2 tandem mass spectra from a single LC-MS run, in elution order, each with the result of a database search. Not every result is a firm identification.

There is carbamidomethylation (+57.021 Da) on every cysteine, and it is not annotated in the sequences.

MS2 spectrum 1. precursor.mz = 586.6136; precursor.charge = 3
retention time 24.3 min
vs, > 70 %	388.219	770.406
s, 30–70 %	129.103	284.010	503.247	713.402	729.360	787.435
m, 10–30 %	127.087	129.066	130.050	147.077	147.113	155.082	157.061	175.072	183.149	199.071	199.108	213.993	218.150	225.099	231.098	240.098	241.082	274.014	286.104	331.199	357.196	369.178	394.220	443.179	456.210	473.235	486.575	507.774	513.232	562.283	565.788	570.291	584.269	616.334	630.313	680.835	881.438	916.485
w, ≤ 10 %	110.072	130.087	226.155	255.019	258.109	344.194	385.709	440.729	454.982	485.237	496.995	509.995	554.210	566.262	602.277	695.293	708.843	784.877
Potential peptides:
1) GSNKSGAEEQGPIDGPSK (90%)
Molecular formula: C71H116N22O30
Protein match: Trans-Golgi network integral membrane protein 2 (TGOLN2, O43493)
Measured neutral mass: 1756.819 Da
Peaks accounted for: 388.219: y4, 770.406: y8, 503.247: y5, 129.103: y1-H2O, 616.334: y6, 357.196: y7++, 881.438: y9-NH3, 331.199: y3, 147.113: y1, 240.098: int(GAE-H2O), 440.729: y9-H2O++, 344.194: int(KSGA), 385.709: y8++, 130.087: y1-NH3, 258.109: int(GAE), 485.237: y5-H2O

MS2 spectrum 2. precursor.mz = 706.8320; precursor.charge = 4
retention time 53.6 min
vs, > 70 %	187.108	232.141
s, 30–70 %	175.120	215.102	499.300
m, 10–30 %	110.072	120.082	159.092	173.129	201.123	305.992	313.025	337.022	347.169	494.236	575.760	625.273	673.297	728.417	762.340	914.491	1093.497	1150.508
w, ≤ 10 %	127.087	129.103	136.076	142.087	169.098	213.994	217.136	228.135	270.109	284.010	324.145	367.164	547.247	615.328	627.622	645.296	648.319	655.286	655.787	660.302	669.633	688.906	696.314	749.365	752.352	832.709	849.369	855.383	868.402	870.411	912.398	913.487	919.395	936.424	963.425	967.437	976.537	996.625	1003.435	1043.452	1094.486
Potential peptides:
1) VLCVQ(deam)IAGLCHDLGHGPFSHMFDGR (75%)
2) VLCVQIAGLCHDLGHGPFSHMFDGR via the M+1 peak (10%)
A deamidated peptide is hard to tell from a heavier isotope of the unmodified one.
Protein match: Deoxynucleoside triphosphate triphosphohydrolase SAMHD1 (SAMHD1, Q9Y3Z3)
Measured neutral mass: 2823.299 Da
Peaks accounted for (top candidate): 232.141: y2, 175.120: y1, 575.760: y10++, 625.273: y5, 110.072: immonium H, 1093.497: y9, 120.082: immonium F, 494.236: y4, 762.340: y6, 347.169: y3, 1150.508: y10, 849.369: y7, 855.383: y15++, 547.247: y9++

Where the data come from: Organism of origin: Homo sapiens. Ions fragmented via HCD.